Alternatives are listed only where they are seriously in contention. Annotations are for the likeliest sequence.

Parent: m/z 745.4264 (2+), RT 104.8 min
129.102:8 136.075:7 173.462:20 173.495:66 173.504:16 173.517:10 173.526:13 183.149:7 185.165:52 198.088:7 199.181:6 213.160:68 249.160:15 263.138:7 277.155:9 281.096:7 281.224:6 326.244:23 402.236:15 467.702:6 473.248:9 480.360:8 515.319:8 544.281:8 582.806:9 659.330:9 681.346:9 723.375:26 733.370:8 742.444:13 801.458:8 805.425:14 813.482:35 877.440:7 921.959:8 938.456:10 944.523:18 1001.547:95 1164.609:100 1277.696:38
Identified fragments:
y1-H2O 129.102
imm Y 136.075
a2 185.165
b2 213.160
int IY-CO 249.160
int IY 277.155
b3 326.244
y4 402.236
y5 515.319
y11++ 582.806
y7 742.444
y8 813.482
y9 944.523
y10 1001.547
y11 1164.609
y12 1277.696
Leading candidate: VIIYGMANLLTGPK
Probability correct: 0.99
Modifications: none | Chemical formula: C69H116N16O18S | Calculated monoisotopic mass: 1488.8374 Da | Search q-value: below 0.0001

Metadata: The sample was sourced from Sus scrofa. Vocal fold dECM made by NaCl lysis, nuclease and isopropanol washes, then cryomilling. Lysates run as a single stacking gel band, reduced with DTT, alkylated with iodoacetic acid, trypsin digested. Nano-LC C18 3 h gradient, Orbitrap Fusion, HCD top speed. Experimental condition: material: vocal fold; treatment: native (not decellularized). The proteins had been digested by trypsin. Instrument of acquisition: Orbitrap Fusion.